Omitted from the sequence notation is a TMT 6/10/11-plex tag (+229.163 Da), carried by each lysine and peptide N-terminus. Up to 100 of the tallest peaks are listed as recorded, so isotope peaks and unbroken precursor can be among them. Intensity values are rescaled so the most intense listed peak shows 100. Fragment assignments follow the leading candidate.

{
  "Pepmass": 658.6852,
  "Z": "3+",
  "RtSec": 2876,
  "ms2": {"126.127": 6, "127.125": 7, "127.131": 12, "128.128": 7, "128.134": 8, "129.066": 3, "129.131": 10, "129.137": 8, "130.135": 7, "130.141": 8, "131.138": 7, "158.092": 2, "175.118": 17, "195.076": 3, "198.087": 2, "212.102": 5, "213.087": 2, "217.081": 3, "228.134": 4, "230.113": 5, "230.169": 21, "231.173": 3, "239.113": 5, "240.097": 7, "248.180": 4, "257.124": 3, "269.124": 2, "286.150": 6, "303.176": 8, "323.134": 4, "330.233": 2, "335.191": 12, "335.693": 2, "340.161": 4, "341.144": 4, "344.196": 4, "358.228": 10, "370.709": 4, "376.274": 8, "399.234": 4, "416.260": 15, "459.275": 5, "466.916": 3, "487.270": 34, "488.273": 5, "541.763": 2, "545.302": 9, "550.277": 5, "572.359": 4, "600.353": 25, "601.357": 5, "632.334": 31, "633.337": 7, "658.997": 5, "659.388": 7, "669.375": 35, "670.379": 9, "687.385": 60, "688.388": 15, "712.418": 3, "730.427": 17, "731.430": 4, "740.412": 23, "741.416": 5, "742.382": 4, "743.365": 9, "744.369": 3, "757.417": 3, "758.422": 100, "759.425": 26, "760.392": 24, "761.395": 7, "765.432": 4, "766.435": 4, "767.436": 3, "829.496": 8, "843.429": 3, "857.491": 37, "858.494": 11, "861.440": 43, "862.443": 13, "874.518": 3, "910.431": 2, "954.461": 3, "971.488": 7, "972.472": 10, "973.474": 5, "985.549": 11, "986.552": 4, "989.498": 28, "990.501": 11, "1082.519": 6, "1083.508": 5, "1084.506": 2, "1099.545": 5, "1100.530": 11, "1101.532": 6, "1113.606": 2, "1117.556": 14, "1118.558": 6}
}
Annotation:
- 175.118: y1 +R
- 303.176: y2 +Q
- 416.260: y3 +L
- 545.302: y4 +E
- 632.334: y5 +S
- 760.392: y6 +Q
- 861.440: y7 +T
- 989.498: y8 +Q
- 1117.556: y9 +Q
- 358.228: b1 +Q
- 487.270: b2 +E
- 600.353: b3 +L
- 687.385: b4 +S
- 758.422: b5 +A
- 857.491: b6 +V
- 985.549: b7 +Q
- 1113.606: b8 +Q
- 158.092: y1-NH3
- 286.150: y2-NH3
- 399.234: y3-NH3
- 742.382: y6-H2O
- 743.365: y6-NH3
- 843.429: y7-H2O
- 971.488: y8-H2O
- 972.472: y8-NH3
- 1099.545: y9-H2O
- 1100.530: y9-NH3
- 550.277: y9-H2O++
- 669.375: b4-H2O
- 740.412: b5-H2O
- 330.233: a1
- 459.275: a2
- 572.359: a3
- 659.388: a4
- 730.427: a5
- 829.496: a6
- 212.102: int. QT-H2O
- 217.081: int. SE
- 228.134: int. VQ
- 230.113: int. QT
- 257.124: int. QQ
- 230.169: tag ion
- 126.127: reporter
- 127.125: reporter
- 127.131: reporter
- 128.128: reporter
- 128.134: reporter
- 129.131: reporter
- 129.137: reporter
- 130.135: reporter
- 130.141: reporter
- 131.138: reporter
- 231.173: tag ion isotope
- 488.273: b2 isotope
- 601.357: b3 isotope
- 633.337: y5 isotope
- 670.379: b4-H2O isotope
- 688.388: b4 isotope
- 731.430: a5 isotope
- 741.416: b5-H2O isotope
- 744.369: y6-NH3 isotope
- 759.425: b5 isotope
- 761.395: y6 isotope
- 858.494: b6 isotope
- 862.443: y7 isotope
- 973.474: y8-NH3 isotope
- 986.552: b7 isotope
- 990.501: y8 isotope
- 1101.532: y9-NH3 isotope
- 1118.558: y9 isotope
ID: QELSAVQQTQSELQR [99%]
Formula: C79[13C]4H141N24[15N]O30 | Monoisotopic mass: 1973.0381 Da | Error: -2.2 ppm | Matched intensity: 88% | Cleavages seen: 14 of 14 | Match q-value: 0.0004 | Neutral mass: 1973.034 Da | Order not shown by the fragments: none

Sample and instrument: Sample source (organism): Drosophila melanogaster. Recorded for this sample: run type: fraction series; strain: w1118; material: thorax (skeletal muscle), male; mixed conditions: age 1 week and 8 weeks; fraction: 5. Protein cleavage by trypsin. Instrument used: Orbitrap Fusion. Fragmentation used: HCD.